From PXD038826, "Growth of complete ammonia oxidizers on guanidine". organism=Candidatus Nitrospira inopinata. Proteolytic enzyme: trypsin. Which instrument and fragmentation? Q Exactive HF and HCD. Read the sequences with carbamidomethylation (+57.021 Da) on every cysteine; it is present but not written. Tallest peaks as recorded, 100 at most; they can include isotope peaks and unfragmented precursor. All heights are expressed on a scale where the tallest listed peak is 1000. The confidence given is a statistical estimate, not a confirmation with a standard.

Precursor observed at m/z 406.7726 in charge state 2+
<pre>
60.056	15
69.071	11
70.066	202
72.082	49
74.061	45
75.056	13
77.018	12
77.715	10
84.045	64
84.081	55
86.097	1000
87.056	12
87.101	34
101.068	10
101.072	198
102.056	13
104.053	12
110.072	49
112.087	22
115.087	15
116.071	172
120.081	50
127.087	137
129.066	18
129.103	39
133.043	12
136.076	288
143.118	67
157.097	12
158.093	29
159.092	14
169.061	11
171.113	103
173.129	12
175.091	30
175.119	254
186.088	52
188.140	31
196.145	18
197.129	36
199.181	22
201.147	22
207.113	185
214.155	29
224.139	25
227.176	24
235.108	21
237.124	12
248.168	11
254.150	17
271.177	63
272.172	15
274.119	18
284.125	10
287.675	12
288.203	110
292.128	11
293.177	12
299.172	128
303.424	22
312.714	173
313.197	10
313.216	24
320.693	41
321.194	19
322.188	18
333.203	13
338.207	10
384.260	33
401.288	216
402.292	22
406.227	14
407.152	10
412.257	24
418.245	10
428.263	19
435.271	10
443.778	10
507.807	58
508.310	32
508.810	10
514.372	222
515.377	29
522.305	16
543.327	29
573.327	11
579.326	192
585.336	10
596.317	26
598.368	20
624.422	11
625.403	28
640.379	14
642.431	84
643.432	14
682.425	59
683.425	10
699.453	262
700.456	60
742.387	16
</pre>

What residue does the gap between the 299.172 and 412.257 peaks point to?
Difference 113.085, in line with leucine or isoleucine (L/I) (residue mass 113.084).

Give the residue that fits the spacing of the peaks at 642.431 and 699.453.
The peaks are 57.022 apart, matching glycine (G) with residue mass 57.021.

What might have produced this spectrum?
LGQIIIR, 0.99

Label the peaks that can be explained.
immonium Q-NH3 (84.05); immonium L/I (86.10); immonium L/I 13C (87.10); immonium Q (101.07); immonium R-NH3 (112.09); a2 (143.12); y1-NH3 (158.09); b2 (171.11); y1 (175.12); internal GQ (186.09); internal II-CO (199.18); internal II (227.18); a3 (271.18); y2 (288.20); b3 (299.17); y3-NH3 (384.26); y3 (401.29); y3 13C (402.29); b4 (412.26); y4 (514.37); y4 13C (515.38); y5-NH3 (625.40); y5 (642.43); y5 13C (643.43); y6-NH3 (682.43); y6-NH3 13C (683.43); y6 (699.45); y6 13C (700.46)

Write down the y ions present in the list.
y1, y2, y3, y4, y5 and y6.

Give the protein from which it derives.
HD/PDEase domain-containing protein (NITINOP_3143, A0A0S4KUM5), residues 145 to 151.

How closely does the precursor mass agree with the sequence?
The calculated value is m/z 406.7713, and the resulting error is +3.3 ppm.

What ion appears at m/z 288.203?
m/z 288.203 is y2: the last 2 residues (IR), charge 1+.